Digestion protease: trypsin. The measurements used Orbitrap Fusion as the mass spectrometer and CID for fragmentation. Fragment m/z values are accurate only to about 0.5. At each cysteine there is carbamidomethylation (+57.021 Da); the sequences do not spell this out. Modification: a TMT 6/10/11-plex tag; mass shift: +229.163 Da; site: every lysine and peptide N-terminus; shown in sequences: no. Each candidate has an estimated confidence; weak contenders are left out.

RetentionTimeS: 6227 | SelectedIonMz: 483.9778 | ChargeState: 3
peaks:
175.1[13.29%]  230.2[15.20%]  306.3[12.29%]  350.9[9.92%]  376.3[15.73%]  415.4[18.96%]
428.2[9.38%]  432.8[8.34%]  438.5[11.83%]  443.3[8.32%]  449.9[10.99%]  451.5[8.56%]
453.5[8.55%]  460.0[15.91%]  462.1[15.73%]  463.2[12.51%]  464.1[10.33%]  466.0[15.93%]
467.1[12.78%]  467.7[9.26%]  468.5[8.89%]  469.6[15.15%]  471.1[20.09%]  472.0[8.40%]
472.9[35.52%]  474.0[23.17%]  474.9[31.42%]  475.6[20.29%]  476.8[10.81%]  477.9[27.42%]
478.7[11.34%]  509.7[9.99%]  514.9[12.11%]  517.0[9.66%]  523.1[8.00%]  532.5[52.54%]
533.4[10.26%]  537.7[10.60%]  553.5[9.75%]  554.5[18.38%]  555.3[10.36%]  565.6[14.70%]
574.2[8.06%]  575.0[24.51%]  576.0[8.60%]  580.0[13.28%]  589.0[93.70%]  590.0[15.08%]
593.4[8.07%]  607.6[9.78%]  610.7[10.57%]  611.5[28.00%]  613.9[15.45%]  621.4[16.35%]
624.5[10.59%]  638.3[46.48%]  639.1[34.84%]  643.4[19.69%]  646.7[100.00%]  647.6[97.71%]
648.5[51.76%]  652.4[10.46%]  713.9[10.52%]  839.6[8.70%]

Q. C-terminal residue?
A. That is arginine (R).

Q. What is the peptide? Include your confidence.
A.
1. LKEFSIVR (confident, 99%)

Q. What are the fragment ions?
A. 589.0 -> b6++; 532.5 -> b5++; 638.3 -> b7++; 415.4 -> b3++; 554.5 -> y7++; 621.4 -> y5+; 175.1 -> y1+; 350.9 -> b2++; 523.1 -> b5-H2O++

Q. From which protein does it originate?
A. Leucine-rich repeat transmembrane protein FLRT2 (FLRT2, O43155), residues 232 to 239.

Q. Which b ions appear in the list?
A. b2, b3, b5, b6 and b7.